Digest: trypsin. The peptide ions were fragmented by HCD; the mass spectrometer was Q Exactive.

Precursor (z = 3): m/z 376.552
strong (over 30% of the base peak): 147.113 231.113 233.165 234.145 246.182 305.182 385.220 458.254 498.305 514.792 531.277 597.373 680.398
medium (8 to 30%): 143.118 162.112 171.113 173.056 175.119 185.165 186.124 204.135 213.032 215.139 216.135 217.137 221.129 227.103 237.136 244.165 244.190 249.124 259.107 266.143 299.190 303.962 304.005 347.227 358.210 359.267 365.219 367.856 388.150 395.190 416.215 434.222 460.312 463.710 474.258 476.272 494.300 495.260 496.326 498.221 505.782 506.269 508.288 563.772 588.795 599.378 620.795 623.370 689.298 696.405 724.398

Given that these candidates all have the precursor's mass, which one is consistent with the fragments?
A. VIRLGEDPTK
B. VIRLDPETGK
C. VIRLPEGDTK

Best fit: B
Counting the matched b and y ions gives 3 for A, 9 for B and 3 for C.

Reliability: secure, 99%
Explained peaks:
y1	147.113
a2	185.165
y2-H2O	186.124
y2	204.135
b4-NH3++	233.165
y5++	266.143
b5++	299.190
y3	305.182
internal RLD	385.220
y4-H2O	416.215
y4	434.222
internal IRLD	498.305
y9-H2O++	505.782
y9++	514.792
y5	531.277
b5	597.373